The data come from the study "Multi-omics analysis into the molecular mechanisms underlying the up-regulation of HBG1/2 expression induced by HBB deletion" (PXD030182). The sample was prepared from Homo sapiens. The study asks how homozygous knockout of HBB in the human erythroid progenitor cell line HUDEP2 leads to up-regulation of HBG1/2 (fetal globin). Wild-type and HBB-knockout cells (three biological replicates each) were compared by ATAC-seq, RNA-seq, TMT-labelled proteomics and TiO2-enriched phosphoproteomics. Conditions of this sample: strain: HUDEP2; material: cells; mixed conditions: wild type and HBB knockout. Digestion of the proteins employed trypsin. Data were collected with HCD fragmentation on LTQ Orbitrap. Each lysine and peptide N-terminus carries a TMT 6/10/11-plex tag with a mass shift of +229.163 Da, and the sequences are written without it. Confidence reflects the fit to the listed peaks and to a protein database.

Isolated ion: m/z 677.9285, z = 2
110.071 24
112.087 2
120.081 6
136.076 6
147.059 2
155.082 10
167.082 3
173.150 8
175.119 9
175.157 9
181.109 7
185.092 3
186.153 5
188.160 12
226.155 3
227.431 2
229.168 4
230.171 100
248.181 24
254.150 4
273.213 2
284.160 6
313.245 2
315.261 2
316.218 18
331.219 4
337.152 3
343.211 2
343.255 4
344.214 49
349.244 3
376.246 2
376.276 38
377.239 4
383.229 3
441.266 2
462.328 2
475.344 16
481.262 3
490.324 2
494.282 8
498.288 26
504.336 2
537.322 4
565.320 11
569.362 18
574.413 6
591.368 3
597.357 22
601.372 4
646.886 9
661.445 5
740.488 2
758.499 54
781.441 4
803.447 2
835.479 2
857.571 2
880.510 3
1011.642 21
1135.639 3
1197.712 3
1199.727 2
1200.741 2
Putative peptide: NPGVPSVVK
Match confidence: 0.99
Next best: none
Elemental formula: C56[13C]8H109N13[15N]2O16 | Theoretical neutral mass: 1353.8386 Da | Mass error: +2.9 ppm | Explained intensity: 66% | Backbone bonds with an ion: 8 of 8 | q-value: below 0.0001 | From protein: Regulatory-associated protein of mTOR (RPTOR, Q8N122) | Residues: 1022-1030 | Neutral mass: 1353.842 Da
Fragment annotation:
PG internal: 155.082
PS-18 internal: 167.082
PS internal: 185.092
cleaved tag: 230.171
PGV internal: 254.150
VPS internal: 284.160
a1: 316.218
b1: 344.214
y1: 376.276
VPSV internal: 383.229
b2: 441.266
y2: 475.344
b3-17: 481.262
b3: 498.288
a4: 569.362
y3: 574.413
b4: 597.357
y4: 661.445
y5-18: 740.488
y5: 758.499
b6: 781.441
y6: 857.571
b7: 880.510
y8: 1011.642